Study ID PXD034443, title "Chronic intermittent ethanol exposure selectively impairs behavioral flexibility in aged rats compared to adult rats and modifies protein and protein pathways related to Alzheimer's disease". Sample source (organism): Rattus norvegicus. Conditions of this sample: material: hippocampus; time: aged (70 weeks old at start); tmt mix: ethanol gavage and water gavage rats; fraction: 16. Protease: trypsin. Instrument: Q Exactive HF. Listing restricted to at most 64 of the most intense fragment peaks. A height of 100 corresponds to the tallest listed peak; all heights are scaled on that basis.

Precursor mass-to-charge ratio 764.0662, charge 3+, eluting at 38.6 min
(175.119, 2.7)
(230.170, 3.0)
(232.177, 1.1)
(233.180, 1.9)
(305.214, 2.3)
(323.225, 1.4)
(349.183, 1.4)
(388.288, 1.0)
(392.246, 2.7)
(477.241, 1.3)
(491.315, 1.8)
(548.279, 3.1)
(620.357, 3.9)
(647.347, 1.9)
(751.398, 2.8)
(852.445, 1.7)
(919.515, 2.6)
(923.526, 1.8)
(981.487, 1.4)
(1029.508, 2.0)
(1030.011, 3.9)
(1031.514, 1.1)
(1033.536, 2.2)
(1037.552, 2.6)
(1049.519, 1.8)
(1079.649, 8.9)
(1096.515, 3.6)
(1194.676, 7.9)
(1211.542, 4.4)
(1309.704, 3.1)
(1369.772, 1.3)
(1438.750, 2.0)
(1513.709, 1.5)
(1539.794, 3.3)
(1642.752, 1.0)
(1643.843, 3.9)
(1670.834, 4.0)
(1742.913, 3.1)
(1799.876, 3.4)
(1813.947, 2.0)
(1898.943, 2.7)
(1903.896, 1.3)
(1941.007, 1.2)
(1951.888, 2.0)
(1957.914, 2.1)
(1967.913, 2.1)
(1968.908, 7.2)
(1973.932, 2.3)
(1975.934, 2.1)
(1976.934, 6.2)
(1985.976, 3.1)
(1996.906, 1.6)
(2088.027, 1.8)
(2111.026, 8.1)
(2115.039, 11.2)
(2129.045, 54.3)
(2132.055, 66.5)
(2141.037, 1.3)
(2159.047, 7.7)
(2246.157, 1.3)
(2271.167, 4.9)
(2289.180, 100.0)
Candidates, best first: {"[TMTpro]-SVEMTEDDK[TMTpro]VAQSSR": "99%"}
PTMs: a TMTpro tag on the N-terminus and a TMTpro tag on K9
Molecular formula: C82[13C]14H162N22[15N]4O35S
Theoretical neutral mass: 2289.1768 Da
Explained intensity: 20%
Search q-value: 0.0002
From protein: Serine/threonine-protein kinase WNK3 (Wnk3, A0A1W2Q671)
Position in protein: 62-76
Residues the ladder does not order: none
Explained peaks:
y1	175.119
tag ion	305.214
y3	349.183
b1	392.246
y4	477.241
b2	491.315
y5	548.279
b3	620.357
y6	647.347
b4	751.398
b5	852.445
b6	981.487
y7	1079.649
b7	1096.515
y8	1194.676
b8	1211.542
y9	1309.704
y10	1438.750
y11	1539.794
b9	1643.843
y12	1670.834
b10	1742.913
y13	1799.876
b11	1813.947
y14	1898.943